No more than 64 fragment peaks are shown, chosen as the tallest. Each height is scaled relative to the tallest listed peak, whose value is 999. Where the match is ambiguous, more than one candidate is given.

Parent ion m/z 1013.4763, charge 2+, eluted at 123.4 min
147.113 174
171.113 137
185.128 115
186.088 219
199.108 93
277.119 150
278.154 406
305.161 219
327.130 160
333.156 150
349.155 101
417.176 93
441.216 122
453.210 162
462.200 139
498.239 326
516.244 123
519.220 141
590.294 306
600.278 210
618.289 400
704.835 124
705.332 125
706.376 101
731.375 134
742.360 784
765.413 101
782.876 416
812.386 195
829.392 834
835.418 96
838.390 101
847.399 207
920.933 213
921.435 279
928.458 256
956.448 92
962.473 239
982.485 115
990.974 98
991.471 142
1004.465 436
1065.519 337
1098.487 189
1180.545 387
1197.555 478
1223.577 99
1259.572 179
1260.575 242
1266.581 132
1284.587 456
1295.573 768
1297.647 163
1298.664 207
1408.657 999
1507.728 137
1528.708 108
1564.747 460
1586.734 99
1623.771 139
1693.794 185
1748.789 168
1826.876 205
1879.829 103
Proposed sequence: GGAFEGVIDDHVSPFGYMK (0.99)
Molecular formula: C92H132N22O28S
Protein match: AT21416p (Past1, Q8T8W3)
Neutral mass: 2024.938 Da
Peak assignments: 147.113 -> y1 | 186.088 -> b3 | 277.119 -> int(FE) | 278.154 -> y2 | 305.161 -> a4 | 333.156 -> b4 | 441.216 -> y3 | 462.200 -> b5 | 498.239 -> y4 | 519.220 -> b6 | 590.294 -> a7 | 600.278 -> b7-H2O | 618.289 -> b7 | 704.835 -> y12^2 | 705.332 -> y12^2+i | 731.375 -> b8 | 742.360 -> y6 | 782.876 -> y14^2 | 829.392 -> y7 | 838.390 -> y15-H2O^2 | 847.399 -> y15^2 | 920.933 -> y16^2 | 921.435 -> y16^2+i | 928.458 -> y8 | 956.448 -> y17^2 | 1004.465 -> precursor-H2O^2 | 1065.519 -> y9 | 1098.487 -> b11 | 1180.545 -> y10 | 1197.555 -> b12 | 1266.581 -> b13-H2O | 1284.587 -> b13 | 1295.573 -> y11 | 1408.657 -> y12 | 1507.728 -> y13 | 1528.708 -> b15 | 1564.747 -> y14 | 1693.794 -> y15 | 1748.789 -> b17 | 1879.829 -> b18

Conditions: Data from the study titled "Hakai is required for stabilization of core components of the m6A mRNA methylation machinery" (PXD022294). Organism(s): Drosophila melanogaster. Cleavage enzyme: trypsin. The measurements used Q Exactive Plus as the mass spectrometer and HCD for fragmentation.